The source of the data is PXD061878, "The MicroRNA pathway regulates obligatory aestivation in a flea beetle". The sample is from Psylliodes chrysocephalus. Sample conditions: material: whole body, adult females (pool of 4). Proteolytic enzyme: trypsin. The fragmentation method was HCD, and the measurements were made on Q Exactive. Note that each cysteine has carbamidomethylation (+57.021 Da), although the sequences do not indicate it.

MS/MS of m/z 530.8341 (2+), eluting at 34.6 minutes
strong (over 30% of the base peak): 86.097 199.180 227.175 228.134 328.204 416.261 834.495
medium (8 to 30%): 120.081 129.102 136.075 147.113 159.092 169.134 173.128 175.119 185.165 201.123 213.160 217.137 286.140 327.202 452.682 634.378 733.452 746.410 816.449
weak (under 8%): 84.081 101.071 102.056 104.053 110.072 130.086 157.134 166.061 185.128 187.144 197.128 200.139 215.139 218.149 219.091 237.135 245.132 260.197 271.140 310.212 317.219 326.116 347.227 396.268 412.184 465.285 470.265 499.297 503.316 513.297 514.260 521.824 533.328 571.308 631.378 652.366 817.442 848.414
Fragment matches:
y1+ +K 147.113
y3+ +TV 347.227
y5+ +SV 533.328
y6+ +T 634.378
y7+ +V 733.452
y8+ +T 834.495
b2+ +LI 227.175
y1-H2O+ 129.102
y1-NH3+ 130.086
y9-H2O++ 465.285
b3-H2O+ 310.212
a2+ 199.180
prec-H2O++ 521.824
internal-TV-CO 173.128
internal-IT-CO 187.144
internal-IT-H2O 197.128
internal-TV 201.123
internal-IT 215.139
Imm-K-NH3 84.081
Imm-L/I 86.097
Best hit: LITVTSVTVK, 0.99
Modifications: none; Precursor mass error: -0.3 ppm; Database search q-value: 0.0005; Protein match: Alanine--glyoxylate aminotransferase (PSYICH_LOCUS15400, A0A9P0DAQ4); Measured neutral mass: 1059.654 Da; Residues whose order the peaks leave open: S6-V7, T8-V9